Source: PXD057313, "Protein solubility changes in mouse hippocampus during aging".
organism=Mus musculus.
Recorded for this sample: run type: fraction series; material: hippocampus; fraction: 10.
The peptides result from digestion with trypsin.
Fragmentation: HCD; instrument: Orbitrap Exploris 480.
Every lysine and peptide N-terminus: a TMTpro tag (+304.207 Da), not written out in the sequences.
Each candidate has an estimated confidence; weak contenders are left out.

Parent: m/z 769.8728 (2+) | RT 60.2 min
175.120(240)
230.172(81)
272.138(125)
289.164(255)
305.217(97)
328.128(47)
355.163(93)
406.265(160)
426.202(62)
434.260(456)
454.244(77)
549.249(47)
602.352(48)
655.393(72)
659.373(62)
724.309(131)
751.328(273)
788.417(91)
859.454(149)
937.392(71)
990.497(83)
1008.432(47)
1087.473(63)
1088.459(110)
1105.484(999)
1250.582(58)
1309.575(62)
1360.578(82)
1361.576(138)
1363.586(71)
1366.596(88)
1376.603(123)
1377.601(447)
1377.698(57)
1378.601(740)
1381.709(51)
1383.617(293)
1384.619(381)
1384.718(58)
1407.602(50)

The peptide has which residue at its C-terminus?
Arginine, written R.

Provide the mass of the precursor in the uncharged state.
1537.731 Da [(m/z − 1.00728) × 2].

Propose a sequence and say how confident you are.
EPAGEAMMENR
Match confidence: near certain

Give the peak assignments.
y1+ 175.120, y2+ 289.164, y4+ 549.249, y6+ 751.328, y8+ 937.392, y9+ 1008.432, y10+ 1105.484, b1+ 434.260, b3+ 602.352, b4+ 659.373, b5+ 788.417, b6+ 859.454, b7+ 990.497, b9+ 1250.582, y2-NH3+ 272.138, y10-H2O+ 1087.473, y10-NH3+ 1088.459, a1+ 406.265, int. PAGE 355.163, int. PAGEA 426.202, tag ion 305.217

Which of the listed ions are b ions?
b1, b3, b4, b5, b6, b7 and b9.

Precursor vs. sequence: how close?
The deviation from the calculated m/z of 769.8668 is +7.9 ppm.